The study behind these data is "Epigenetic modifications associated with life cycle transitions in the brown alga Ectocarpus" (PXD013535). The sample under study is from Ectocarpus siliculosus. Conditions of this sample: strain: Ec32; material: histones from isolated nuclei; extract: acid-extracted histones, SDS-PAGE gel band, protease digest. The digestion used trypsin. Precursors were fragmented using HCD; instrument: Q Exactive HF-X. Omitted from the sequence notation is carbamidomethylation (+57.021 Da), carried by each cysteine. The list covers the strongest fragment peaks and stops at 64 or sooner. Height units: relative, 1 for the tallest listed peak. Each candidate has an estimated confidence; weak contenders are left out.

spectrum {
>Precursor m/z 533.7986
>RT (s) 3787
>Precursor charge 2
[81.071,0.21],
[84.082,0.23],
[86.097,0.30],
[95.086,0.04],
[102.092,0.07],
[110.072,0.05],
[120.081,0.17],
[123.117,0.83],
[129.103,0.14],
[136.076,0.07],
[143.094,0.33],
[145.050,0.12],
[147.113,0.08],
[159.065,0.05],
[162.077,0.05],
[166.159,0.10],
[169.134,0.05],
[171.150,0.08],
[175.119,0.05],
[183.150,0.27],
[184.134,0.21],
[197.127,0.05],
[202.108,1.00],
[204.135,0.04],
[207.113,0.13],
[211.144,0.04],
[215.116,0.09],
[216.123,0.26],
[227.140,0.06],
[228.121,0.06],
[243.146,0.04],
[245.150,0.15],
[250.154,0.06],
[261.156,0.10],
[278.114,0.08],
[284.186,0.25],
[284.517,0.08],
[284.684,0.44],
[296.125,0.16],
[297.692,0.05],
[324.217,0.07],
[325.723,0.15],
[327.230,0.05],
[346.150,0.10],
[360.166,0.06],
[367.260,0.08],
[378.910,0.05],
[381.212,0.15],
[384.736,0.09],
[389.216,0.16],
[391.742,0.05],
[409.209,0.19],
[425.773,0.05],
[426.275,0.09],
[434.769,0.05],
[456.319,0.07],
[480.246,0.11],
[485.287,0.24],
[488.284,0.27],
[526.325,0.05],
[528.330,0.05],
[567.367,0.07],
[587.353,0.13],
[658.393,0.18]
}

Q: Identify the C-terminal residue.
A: Lysine, K.

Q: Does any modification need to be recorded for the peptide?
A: Yes, list cyclisation to pyroglutamate on the N-terminus.

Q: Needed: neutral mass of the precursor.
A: Applying (m/z − 1.00728) × 2 yields 1065.583 Da.

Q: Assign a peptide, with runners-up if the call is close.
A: (pyro)-QSPIAVVGAGGK, confident

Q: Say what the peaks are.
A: 147.113 is y1, 204.135 is y2, 261.156 is y3, 389.216 is y5, 488.284 is y6, 587.353 is y7, 658.393 is y8, 434.769 is y10^2, 296.125 is b3, 409.209 is b4, 480.246 is b5, 129.103 is y1-H2O, 243.146 is y3-H2O, 278.114 is b3-H2O, 381.212 is a4, 84.082 is K-NH3 immonium, 86.097 is L/I immonium

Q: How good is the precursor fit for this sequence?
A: The expected m/z is 533.7982, making the error +0.7 ppm.

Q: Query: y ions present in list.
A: y1, y2, y3, y5, y6, y7, y8 and y10.

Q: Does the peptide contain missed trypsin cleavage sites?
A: No, none.